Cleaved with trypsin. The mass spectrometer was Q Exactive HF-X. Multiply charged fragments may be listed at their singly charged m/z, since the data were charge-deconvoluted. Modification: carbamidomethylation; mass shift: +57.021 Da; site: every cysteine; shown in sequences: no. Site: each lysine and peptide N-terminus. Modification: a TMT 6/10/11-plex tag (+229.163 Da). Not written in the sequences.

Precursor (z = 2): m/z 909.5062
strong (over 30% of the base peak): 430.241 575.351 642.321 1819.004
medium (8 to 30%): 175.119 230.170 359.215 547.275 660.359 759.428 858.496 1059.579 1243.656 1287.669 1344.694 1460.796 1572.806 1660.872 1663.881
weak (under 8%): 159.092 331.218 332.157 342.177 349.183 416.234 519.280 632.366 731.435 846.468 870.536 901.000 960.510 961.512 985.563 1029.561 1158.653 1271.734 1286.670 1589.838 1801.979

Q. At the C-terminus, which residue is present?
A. Residue: arginine (R).

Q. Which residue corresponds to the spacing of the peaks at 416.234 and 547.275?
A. A gap of 131.041 fits methionine (M), residue mass 131.040.

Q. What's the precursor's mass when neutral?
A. Applying (m/z − 1.00728) × 2 yields 1816.998 Da.

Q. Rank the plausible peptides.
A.
* EGMLVVNGVDLLSSR 99%

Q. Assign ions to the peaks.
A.
175.119 y1
230.170 intact tag
331.218 a1
332.157 y3-17
349.183 y3
359.215 b1
416.234 b2
519.280 a3
547.275 b3
575.351 y5
632.366 a4
660.359 b4
731.435 a5
759.428 b5
846.468 y8
858.496 b6
960.510 y9
961.512 y9 iso1
1029.561 b8
1059.579 y10
1158.653 y11
1243.656 b10
1271.734 y12

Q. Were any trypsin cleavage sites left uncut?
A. None were missed.

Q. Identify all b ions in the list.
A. b1, b2, b3, b4, b5, b6, b8 and b10.

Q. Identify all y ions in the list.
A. y1, y3, y5, y8, y9, y10, y11 and y12.

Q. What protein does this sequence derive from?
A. Protein-glutamine gamma-glutamyltransferase K (TGM1, P22735), residues 107 to 121.